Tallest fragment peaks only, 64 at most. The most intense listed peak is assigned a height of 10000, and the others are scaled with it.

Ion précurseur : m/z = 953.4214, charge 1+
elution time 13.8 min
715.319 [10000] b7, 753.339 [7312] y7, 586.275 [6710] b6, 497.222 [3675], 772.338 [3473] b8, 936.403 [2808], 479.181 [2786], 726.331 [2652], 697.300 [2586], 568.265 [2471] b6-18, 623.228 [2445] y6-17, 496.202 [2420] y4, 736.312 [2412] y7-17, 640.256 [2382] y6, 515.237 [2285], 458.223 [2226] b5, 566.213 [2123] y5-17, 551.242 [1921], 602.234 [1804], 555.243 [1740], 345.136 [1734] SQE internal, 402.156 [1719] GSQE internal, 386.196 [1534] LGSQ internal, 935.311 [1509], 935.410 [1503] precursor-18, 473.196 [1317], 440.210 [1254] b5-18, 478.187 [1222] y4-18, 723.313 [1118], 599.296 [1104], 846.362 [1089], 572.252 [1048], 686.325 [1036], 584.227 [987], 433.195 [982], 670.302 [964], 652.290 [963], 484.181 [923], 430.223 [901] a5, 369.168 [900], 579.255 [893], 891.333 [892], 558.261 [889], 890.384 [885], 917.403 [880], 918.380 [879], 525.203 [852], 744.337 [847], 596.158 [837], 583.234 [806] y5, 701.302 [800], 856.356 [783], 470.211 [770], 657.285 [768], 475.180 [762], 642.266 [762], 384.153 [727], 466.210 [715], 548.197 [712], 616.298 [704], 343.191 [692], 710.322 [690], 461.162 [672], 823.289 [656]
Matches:
- AELGSQEGY	almost certain, 99%
Chemical formula: C40H60N10O17 | Theoretical neutral mass: 952.4138 Da | Error: +0.3 ppm | Explained intensity: 50% | Bond coverage: 7 of 8 | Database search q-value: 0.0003 | Protein's organism: Homo sapiens | Neutral mass: 952.414 Da | Residues the ladder does not order: A1-E2

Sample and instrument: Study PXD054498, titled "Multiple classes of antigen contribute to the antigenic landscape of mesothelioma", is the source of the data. Sample from Homo sapiens. Experimental condition: material: pleural effusion cells; clinical group: epithelioid malignant pleural mesothelioma; extract: HLA class I peptides (W6/32 immunoprecipitation). Protease treatment was omitted before the peptides were measured. Acquired on Bruker Daltonics timsTOF series.